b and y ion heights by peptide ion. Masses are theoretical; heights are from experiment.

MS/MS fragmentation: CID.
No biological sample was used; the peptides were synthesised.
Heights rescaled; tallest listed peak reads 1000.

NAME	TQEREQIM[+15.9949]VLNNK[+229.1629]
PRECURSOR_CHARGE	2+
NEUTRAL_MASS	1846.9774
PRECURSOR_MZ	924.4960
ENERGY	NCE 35
mass  norm. int.  ion
359.156  170  b3
376.276  370  y1
386.683  20  b6++
443.225  40  b7++
482.278  20  y6++
490.319  110  y2
515.257  20  b4
566.277  20  b9++
602.850  150  y8++
604.362  40  y3
622.819  30  b10++
644.300  50  b5
667.371  60  y9++
679.840  30  b11++
717.446  50  y4
745.422  120  y10++
772.358  60  b6
809.943  100  y11++
816.514  120  y5
873.972  300  y12++
885.442  1000  b7
963.549  70  y6
1032.478  60  b8
1076.634  60  y7
1131.546  40  b9
1244.630  30  b10
1333.735  40  y9
1358.673  60  b11
1472.716  140  b12
1489.836  170  y10
1618.878  20  y11

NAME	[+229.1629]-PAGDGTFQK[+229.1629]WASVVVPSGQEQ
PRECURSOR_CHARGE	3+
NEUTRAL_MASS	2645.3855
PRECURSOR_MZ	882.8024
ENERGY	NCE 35
mass  norm. int.  ion
627.330  10  b5
645.284  310  y6
680.885  20  b9++
744.352  100  y7
773.925  20  b10++
809.443  50  b11++
843.421  50  y8
852.959  20  b12++
902.493  90  b13++
952.028  280  b14++
1001.562  1000  b15++
1003.505  10  b8
1029.521  10  y10
1093.604  10  b17++
1186.144  20  b19++
1250.665  30  b20++

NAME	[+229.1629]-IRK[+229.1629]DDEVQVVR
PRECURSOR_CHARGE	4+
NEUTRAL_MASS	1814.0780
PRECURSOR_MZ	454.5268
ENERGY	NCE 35
mass  norm. int.  ion
175.119  70  y1
250.181  10  b2++
274.187  70  y2
286.209  20  b3+++
300.695  110  y5++
324.552  950  b4+++
343.254  20  b1
362.894  1000  b5+++
365.216  20  y6++
373.256  70  y3
405.908  210  b6+++
422.730  80  y7++
428.810  10  b3++
438.931  280  b7+++
439.584  150  y9+++
480.243  20  y8++
481.617  140  b8+++
486.324  20  b4++
499.355  30  b2
501.314  130  y4
514.640  330  b9+++
543.837  90  b5++
547.663  230  b10+++
600.383  160  y5
608.359  30  b6++
657.893  30  b7++
658.872  10  y9++
721.922  50  b8++
729.425  200  y6
771.456  50  b9++
844.452  120  y7

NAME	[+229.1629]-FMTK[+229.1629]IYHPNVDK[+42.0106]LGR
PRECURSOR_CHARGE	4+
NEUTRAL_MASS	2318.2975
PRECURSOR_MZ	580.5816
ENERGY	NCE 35
mass  norm. int.  ion
232.140  20  y2
345.224  30  y3
460.602  50  b7+++
470.764  630  y8++
483.796  50  b4++
515.330  90  y4
530.967  160  b9+++
539.294  10  y9++
540.338  110  b5++
563.990  40  b10+++
602.332  50  b11+++
609.327  20  b3
621.870  300  b6++
630.357  110  y5
677.367  90  y11++
690.399  1000  b7++
715.736  30  b14+++
729.425  110  y6
843.468  60  y7
845.481  20  b10++
940.521  50  y8

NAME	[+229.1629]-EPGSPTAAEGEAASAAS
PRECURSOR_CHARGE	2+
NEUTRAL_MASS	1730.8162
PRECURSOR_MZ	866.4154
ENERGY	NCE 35
mass  norm. int.  ion
359.213  920  b1
477.230  40  y6
600.319  240  b4
792.337  120  y9
798.419  120  b6
869.457  40  b7
940.494  200  b8
1069.536  200  b9
1126.558  40  b10
1132.512  120  y13
1219.544  40  y14
1255.600  160  b11
1326.637  80  b12
1373.618  1000  y16
1397.675  200  b13
1484.707  80  b14

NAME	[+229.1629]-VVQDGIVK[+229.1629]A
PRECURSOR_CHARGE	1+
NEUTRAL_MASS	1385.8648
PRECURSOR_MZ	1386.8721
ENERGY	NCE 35
mass  norm. int.  ion
428.307  30  b2
447.313  80  y2
546.381  120  y3
556.366  50  b3
659.465  20  y4
671.393  480  b4
716.487  730  y5
728.414  170  b5
831.514  90  y6
841.498  320  b6
940.567  390  b7
959.572  120  y7
1058.641  250  y8
1297.824  1000  b8

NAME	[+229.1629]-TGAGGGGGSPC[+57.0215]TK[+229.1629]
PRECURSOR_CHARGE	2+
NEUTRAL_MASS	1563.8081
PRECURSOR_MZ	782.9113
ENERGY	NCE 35
mass  norm. int.  ion
331.218  110  b1
376.276  220  y1
388.239  150  b2
459.276  190  b3
477.323  140  y2
516.298  130  b4
525.266  20  y9++
553.777  20  y10++
573.319  140  b5
617.806  20  y12++
630.341  140  b6
637.354  70  y3
687.362  180  b7
734.407  1000  y4
744.384  220  b8
821.439  130  y5
831.416  560  b9
878.460  140  y6
928.469  10  b10
935.482  150  y7
992.503  150  y8
1049.525  230  y9
1088.499  120  b11
1106.546  390  y10
1177.583  90  y11
1189.547  130  b12
1234.605  310  y12

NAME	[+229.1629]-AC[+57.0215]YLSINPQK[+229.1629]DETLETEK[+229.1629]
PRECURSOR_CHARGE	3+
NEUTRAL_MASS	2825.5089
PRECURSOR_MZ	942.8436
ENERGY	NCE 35
mass  norm. int.  ion
301.207  128  b1
376.276  426  y1
461.238  170  b2
475.274  21  y6++
505.318  149  y2
597.309  43  y8++
606.366  447  y3
624.301  362  b3
735.409  64  y4
737.385  511  b4
775.938  234  y9++
817.460  277  b10++
824.417  532  b5
839.967  64  y10++
848.493  298  y5
874.974  1000  b11++
945.515  192  y12++
949.540  255  y6
990.019  213  b13++
1002.057  149  y13++
1045.573  596  y14++
1046.561  468  b14++
1051.544  787  b7
1078.583  553  y7
1102.115  404  y15++
1111.082  362  b15++
1148.597  43  b8
1161.606  170  b16++
1183.646  234  y16++
1193.610  319  y8
1226.128  277  b17++
1263.662  234  y17++
1276.656  64  b9
1550.868  64  y9
1748.941  43  b11
1775.979  85  y11
1890.022  43  y12